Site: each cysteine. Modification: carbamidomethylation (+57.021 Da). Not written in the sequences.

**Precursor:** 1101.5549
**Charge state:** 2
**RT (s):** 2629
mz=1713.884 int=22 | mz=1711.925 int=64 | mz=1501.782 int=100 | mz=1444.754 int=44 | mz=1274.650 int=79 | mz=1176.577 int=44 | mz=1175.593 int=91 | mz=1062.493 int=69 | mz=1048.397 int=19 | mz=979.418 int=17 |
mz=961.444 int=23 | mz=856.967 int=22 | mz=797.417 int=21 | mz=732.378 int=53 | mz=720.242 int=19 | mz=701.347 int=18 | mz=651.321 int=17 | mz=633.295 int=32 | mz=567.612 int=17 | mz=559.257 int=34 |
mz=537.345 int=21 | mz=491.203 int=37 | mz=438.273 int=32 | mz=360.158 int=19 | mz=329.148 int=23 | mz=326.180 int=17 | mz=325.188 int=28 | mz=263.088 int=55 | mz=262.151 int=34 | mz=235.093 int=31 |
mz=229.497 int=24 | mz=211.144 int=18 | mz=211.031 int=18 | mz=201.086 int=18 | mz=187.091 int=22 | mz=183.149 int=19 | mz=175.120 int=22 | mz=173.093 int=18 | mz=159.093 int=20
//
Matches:
1. MMLDPLGGIVITNDGNCILR, 0.90
Mods: only the fixed ones; Precursor mass error: -2.5 ppm; Matched intensity: 63%; Cleavages seen: 10 of 19; Neutral mass: 2201.095 Da
Assignments:
175.120 → y1
183.149 → internal-PL-CO
211.144 → internal-PL
235.093 → a2
263.088 → b2
325.188 → internal-PLGG
360.158 → internal-MLD
438.273 → internal-PLGGI
491.203 → b4
701.347 → b6
732.378 → y6
961.444 → y8
1062.493 → y9
1175.593 → y10
1274.650 → y11
1444.754 → y13
1501.782 → y14
1711.925 → y16

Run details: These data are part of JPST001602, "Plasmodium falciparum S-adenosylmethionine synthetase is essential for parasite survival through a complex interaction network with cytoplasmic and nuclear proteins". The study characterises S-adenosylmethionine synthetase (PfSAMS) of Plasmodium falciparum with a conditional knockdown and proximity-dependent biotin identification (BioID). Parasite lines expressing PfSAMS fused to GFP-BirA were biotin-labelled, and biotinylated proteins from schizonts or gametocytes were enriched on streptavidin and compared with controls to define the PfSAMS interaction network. Sample conditions: organism: Plasmodium falciparum; strain: NF54; extract: streptavidin pull-down of biotinylated proteins; method: nanoLC-MS/MS Orbitrap Exploris 480 DDA positive mode. Proteolysis was carried out with trypsin. The spectra were recorded with HCD fragmentation.